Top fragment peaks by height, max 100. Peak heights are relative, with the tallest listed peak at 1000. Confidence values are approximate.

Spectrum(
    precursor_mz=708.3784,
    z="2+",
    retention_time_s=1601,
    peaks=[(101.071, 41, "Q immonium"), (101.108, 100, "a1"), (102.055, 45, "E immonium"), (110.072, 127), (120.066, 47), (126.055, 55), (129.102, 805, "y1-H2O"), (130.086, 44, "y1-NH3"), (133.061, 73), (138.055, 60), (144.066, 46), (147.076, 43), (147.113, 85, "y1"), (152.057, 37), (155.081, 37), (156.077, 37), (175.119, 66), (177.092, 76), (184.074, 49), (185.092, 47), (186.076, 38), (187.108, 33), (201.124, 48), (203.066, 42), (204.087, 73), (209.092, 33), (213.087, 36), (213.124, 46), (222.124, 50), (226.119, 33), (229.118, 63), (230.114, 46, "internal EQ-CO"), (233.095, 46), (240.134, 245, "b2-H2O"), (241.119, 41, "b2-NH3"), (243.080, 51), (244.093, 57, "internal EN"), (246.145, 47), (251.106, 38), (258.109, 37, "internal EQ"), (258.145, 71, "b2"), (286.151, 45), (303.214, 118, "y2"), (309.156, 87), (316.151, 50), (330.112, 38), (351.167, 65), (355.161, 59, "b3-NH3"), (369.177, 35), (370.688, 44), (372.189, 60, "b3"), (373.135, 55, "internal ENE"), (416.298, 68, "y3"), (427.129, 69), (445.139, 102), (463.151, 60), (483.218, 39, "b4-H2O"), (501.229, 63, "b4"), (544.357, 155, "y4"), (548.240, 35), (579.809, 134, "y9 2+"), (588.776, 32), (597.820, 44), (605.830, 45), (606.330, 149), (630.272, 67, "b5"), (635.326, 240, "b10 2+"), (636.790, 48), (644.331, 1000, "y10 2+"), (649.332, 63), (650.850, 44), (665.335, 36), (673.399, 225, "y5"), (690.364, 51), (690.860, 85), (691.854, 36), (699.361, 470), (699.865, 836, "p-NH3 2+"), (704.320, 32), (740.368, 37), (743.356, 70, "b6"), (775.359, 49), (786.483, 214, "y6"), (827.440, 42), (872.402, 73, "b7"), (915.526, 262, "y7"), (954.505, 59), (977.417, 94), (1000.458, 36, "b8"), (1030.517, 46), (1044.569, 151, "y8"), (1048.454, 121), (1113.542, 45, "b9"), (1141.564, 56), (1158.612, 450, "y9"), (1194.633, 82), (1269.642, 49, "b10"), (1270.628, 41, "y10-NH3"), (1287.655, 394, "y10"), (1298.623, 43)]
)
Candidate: KENEELEQIRK 99%
PTMs: none
Chemical formula: C59H102N18O22
Monoisotopic mass: 1414.7416 Da
Precursor mass error: +0.5 ppm
Intensity explained: 63%
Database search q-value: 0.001
Residues whose order the peaks leave open: none

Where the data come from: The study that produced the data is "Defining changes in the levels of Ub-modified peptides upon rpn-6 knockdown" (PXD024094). Origin (species): Caenorhabditis elegans. Sample details: material: whole worms; genotype: wild type; time: day 5 of adulthood; extract: diGly (K-ε-GG) peptide enrichment; treatment: vector RNAi (control). For digestion, trypsin was used. Spectra were recorded on Q Exactive HF using HCD fragmentation.